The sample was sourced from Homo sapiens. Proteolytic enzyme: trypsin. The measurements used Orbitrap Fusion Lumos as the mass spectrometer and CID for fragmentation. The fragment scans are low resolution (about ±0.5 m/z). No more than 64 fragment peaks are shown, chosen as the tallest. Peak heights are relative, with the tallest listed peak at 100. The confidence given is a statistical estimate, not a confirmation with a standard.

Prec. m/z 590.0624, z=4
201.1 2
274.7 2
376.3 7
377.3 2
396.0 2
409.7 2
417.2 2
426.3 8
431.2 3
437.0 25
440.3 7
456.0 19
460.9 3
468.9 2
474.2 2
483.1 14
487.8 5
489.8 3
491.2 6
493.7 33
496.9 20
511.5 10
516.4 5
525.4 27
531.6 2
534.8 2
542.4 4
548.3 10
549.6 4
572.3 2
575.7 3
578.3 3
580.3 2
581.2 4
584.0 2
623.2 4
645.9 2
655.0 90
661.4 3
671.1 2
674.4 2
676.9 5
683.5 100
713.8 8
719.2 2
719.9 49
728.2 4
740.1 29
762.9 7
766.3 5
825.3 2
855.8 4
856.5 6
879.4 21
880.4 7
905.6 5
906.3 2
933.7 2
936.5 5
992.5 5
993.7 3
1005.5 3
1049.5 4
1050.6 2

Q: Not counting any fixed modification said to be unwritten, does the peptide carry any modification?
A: Yes. Present: a TMT 6/10/11-plex tag on K20.

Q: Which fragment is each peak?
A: 201.1 = b2; 376.3 = y1; 377.3 = y1+i; 417.2 = y6(2+); 437.0 = y10(3+); 456.0 = y11(3+); 491.2 = y2; 493.7 = y12(3+); 496.9 = b9(2+); 525.4 = b10(2+); 548.3 = y3; 578.3 = b5-18; 655.0 = y10(2+); 683.5 = y11(2+); 713.8 = y18-18(3+); 719.9 = y18(3+); 740.1 = y12(2+); 766.3 = b7; 879.4 = b8; 880.4 = b8+i; 905.6 = b17(2+); 992.5 = b9; 993.7 = b9+i; 1049.5 = b10; 1050.6 = b10+i

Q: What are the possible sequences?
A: AEEEHLGILGPQLHADVGDK[TMT6plex]
Conf.: very high

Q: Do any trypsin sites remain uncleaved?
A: None were missed.

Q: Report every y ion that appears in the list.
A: y1, y2, y3, y6, y10, y11, y12 and y18.

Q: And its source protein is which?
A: Ceruloplasmin (CP, P00450), residues 800 to 819.